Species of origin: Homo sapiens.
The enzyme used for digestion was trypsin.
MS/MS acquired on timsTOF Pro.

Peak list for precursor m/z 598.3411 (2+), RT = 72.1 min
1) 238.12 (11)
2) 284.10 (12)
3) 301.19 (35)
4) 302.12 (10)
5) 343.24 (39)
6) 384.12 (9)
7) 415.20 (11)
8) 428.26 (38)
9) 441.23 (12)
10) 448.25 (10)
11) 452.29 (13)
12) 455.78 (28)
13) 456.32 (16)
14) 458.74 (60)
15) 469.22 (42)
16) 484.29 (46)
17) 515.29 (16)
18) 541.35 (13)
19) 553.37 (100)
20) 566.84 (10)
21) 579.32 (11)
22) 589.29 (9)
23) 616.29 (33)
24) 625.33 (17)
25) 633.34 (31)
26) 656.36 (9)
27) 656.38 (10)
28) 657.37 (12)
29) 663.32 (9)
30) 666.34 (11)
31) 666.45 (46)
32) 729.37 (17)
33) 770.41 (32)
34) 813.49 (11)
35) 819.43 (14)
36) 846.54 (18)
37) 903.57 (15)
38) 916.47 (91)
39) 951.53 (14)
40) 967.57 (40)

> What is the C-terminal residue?
Lysine, written K.

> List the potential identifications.
DLGPM(+15.99)IPLPVK
Confidence: 99%

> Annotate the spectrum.
m/z 343.24: y3
m/z 415.20: internal LGPM(+15.99)
m/z 455.78: y8++
m/z 456.32: y4
m/z 484.29: y9++
m/z 553.37: y5
m/z 666.45: y6
m/z 813.49: y7
m/z 846.54: y8-CH4SO
m/z 903.57: y9-CH4SO
m/z 967.57: y9

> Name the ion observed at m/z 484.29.
The ion y9++ accounts for m/z 484.29: the last 9 residues (GPMIPLPVK), charge 2+.

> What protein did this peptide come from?
Microtubule-associated protein 6 (MAP6, Q96JE9), residues 495 to 505.

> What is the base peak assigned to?
The ion y5 accounts for m/z 553.37: the last 5 residues (PLPVK), charge 1+.

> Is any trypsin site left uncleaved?
Zero missed sites.